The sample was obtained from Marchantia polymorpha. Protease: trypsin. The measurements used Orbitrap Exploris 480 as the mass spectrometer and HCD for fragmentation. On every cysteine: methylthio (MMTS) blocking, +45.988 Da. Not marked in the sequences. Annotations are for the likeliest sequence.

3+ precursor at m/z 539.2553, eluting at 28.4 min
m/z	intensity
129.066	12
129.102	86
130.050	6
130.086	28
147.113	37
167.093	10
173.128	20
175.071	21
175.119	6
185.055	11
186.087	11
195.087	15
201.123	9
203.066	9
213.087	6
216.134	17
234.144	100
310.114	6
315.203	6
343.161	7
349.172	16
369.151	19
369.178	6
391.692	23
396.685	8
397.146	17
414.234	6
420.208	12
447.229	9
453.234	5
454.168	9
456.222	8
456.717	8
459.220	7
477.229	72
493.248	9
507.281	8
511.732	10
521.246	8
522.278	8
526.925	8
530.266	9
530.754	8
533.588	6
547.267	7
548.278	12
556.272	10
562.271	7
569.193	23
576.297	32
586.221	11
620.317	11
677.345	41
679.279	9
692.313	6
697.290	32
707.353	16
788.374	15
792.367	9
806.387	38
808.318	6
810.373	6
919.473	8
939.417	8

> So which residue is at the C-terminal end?
That is lysine (K).

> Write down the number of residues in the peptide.
A total of 16 residues.

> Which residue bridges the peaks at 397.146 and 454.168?
Measured gap 57.022 versus residue mass 57.021: a match to glycine (G).

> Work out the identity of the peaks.
y1 +K = 147.113, y2 +S = 234.144, y3 +D = 349.172, y4 +A = 420.208, y5 +G = 477.229, y6 +V = 576.297, y7 +T = 677.345, y8 +E = 806.387, y9 +I = 919.473, y14^2 = 707.353, b2 +DS = 203.066, b4 +GH = 397.146, b5 +G = 454.168, b6 +D = 569.193, b7 +K = 697.290, b8 +I = 810.373, b9 +E = 939.417, y1-H2O = 129.102, y1-NH3 = 130.086, y2-H2O = 216.134, y5-H2O = 459.220, y8-H2O = 788.374, b2-H2O = 185.055, b7-H2O = 679.279, b8-H2O = 792.367, b8-H2O^2 = 396.685, b10-H2O^2 = 511.732, a2 = 175.071, a4 = 369.151, GA internal = 129.066, GH-CO internal = 167.093, TV-CO internal = 173.128, GH internal = 195.087, TV internal = 201.123, HGD internal = 310.114, VGAD internal = 343.161, GDKI internal = 414.234

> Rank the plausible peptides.
DSGHGDKIETVGADSK
Confidence: high, 99%
Competing matches: nothing close

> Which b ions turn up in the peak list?
b2, b4, b5, b6, b7, b8 and b9.

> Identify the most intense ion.
The signal at m/z 234.144 corresponds to y2, namely the last 2 residues (SK), charge 1+.

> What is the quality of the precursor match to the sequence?
Calculation gives m/z 539.2568, hence an error of -2.8 ppm.

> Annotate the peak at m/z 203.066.
At m/z 203.066 the ion is b2, which denotes the first 2 residues (DS), charge 1+.